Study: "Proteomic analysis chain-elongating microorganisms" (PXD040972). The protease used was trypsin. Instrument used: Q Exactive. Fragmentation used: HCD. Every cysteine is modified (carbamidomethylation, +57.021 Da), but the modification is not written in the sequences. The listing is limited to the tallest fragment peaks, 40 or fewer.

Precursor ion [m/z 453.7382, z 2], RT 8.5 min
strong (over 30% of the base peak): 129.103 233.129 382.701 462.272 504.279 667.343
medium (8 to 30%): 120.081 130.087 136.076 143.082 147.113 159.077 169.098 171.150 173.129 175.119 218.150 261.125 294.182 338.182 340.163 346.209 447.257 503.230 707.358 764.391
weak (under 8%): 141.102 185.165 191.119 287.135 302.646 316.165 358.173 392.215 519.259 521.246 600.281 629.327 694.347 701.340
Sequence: AAPYGTGAAK, 99%
Theoretical neutral mass: 905.4607 Da
Intensity explained: 71%
Bonds covered: 7 of 9
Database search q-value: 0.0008
Measured neutral mass: 905.462 Da
Peak identities: y1-H2O 129.103; y6 504.279; y7 667.343; int. PY-CO 233.129; y8++ 382.701; y1 147.113; immonium Y 136.076; y1-NH3 130.087; y2 218.150; y8 764.391; y4 346.209; int. PY 261.125; b2 143.082; int. GT 159.077; y5 447.257; int. AP 169.098; b7-H2O 600.281; int. GTGA 287.135; int. AP-CO 141.102